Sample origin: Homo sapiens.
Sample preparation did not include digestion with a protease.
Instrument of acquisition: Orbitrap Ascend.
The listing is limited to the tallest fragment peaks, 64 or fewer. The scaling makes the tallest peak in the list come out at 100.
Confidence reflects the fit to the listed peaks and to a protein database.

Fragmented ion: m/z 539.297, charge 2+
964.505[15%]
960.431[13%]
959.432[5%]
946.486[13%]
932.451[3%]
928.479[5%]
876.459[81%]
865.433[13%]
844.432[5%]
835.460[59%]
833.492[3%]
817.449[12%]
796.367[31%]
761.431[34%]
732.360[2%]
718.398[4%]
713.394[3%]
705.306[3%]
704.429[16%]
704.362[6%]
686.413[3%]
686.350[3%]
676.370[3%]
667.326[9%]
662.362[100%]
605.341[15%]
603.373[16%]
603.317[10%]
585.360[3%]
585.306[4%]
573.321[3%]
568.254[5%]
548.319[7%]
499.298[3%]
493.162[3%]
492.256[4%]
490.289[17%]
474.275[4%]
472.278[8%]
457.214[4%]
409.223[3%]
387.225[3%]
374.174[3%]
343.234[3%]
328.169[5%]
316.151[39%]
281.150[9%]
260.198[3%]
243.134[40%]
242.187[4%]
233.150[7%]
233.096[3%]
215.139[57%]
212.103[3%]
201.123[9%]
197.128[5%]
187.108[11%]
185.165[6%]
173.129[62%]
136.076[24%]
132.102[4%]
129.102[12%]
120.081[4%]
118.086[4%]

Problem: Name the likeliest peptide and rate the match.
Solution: LEMTIKETI
Est. probability: 99%
Alternatives: n/a

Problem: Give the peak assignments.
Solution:
835.460	y7
215.139	a2
243.134	b2
490.289	y4
603.373	y5
964.505	y8
946.486	b8
817.449	y7-H2O
472.278	y4-H2O
233.150	y2
928.479	b8-H2O
457.214	b4-H2O
132.102	y1
474.275	internal-MTIK
585.360	y5-H2O
686.413	y6-H2O
374.174	b3
343.234	internal-TIK
Further peaks fit a co-eluting peptide: SLDVGGPLRY [z=2] - b2 201.123, b3 316.151, y4 548.319, y5 605.341, y6 662.362, y7 761.431, y8 876.459